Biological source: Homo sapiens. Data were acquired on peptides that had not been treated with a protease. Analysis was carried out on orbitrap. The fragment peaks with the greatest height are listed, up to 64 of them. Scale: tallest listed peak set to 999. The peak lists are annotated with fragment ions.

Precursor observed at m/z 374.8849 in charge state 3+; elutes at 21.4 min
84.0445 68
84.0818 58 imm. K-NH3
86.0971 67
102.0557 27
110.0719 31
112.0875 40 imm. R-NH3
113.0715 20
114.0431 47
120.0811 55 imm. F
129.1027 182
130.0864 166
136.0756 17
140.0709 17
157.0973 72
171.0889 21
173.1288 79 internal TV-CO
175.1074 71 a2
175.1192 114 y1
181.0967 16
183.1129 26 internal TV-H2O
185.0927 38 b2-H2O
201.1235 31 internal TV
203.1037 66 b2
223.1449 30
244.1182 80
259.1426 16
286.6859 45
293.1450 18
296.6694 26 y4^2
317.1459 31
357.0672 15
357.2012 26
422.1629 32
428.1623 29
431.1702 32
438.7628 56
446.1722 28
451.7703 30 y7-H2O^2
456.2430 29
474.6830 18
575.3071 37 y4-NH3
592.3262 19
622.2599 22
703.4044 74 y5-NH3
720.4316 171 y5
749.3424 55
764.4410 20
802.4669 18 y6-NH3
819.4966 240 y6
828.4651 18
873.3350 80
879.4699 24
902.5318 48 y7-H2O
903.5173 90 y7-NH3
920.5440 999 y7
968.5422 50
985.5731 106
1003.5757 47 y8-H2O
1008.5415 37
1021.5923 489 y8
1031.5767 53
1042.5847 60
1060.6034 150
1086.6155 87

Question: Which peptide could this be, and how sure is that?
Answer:
#1 TTTVKFNRR | 99%

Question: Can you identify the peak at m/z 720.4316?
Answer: Peak m/z 720.4316 -> y5: the last 5 residues (KFNRR), charge 1+.

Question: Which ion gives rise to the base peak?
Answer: The ion at m/z 920.5440 is y7, corresponding to the last 7 residues (TVKFNRR), charge 1+.